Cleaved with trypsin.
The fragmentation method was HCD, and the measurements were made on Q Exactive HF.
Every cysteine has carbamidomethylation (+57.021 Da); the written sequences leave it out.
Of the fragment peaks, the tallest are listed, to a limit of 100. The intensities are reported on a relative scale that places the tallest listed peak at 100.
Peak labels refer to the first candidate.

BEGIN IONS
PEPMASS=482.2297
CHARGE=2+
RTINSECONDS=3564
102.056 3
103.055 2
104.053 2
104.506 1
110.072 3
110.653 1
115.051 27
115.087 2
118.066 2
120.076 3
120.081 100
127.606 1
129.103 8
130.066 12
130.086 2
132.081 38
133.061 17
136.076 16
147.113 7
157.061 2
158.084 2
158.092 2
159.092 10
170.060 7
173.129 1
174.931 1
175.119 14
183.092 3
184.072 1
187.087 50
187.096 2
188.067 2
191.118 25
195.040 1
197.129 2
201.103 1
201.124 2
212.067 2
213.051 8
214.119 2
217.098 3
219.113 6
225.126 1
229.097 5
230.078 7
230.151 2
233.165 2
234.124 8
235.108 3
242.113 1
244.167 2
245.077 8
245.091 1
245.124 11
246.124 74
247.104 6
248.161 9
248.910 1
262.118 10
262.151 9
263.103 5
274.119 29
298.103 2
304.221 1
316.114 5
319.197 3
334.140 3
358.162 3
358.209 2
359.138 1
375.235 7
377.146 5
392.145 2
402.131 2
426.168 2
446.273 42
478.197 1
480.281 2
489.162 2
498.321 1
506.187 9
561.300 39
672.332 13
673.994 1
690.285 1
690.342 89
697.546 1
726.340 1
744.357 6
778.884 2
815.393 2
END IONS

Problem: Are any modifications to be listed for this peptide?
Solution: No, there is none to report.

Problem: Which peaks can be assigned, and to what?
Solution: 102.06 imm E; 158.09 y1-NH3; 159.09 imm W; 173.13 internal LS-CO; 175.12 y1; 201.12 internal LS; 245.08 internal ED; 245.12 y2-NH3; 246.12 a2; 262.15 y2; 274.12 b2; 298.10 internal EDA-H2O; 316.11 internal EDA; 358.21 y3-NH3; 375.24 y3; 446.27 y4; 561.30 y5; 672.33 y6-H2O; 690.34 y6

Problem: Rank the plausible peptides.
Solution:
1) SWEDALSR (prob. 99%)

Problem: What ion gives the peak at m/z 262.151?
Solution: m/z 262.151 = y2; the last 2 residues (SR), charge 1+.

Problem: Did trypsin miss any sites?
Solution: No.

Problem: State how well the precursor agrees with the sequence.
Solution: theoretical_mz=482.2302; error=-0.9 ppm.